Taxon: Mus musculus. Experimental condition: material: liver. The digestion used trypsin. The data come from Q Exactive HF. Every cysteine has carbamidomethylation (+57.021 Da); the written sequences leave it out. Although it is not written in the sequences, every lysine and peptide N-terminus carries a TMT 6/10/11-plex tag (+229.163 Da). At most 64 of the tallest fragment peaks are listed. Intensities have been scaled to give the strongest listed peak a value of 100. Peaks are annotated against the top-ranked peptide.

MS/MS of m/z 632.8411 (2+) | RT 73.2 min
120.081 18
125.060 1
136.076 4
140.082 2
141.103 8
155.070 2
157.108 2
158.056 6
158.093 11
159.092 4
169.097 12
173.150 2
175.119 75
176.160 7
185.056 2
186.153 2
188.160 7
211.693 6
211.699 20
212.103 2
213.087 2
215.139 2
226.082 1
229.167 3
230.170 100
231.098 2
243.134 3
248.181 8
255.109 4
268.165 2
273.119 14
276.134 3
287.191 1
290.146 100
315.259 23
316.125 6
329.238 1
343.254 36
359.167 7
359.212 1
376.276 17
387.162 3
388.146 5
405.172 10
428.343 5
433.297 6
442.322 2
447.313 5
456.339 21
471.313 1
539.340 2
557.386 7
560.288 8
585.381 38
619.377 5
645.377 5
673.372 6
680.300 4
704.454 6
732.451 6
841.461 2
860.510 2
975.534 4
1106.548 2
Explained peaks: 120.081 [immonium F], 157.108 [y1-H2O], 158.093 [y1-NH3], 175.119 [y1], 215.139 [internal-LE-CO], 230.170 [tag ion], 243.134 [internal-LE], 273.119 [y2-NH3], 276.134 [internal-FQ], 290.146 [y2], 315.259 [a1], 343.254 [b1], 387.162 [y3-H2O], 388.146 [y3-NH3], 405.172 [y3], 428.343 [a2], 456.339 [b2], 557.386 [a3], 585.381 [b3], 680.300 [y5], 704.454 [a4], 732.451 [b4], 860.510 [b5], 975.534 [b6]
Best match: LLEFQN(deam)DR, probability 0.99
Modifications: deamidation on N6
Elemental formula: C53[13C]4H90N13[15N]O18
Calculated mass: 1263.6662 Da
Mass error: +1.1 ppm
Matched intensity: 73%
Backbone bonds with an ion: 7 of 7
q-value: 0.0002
Observed mass: 1263.668 Da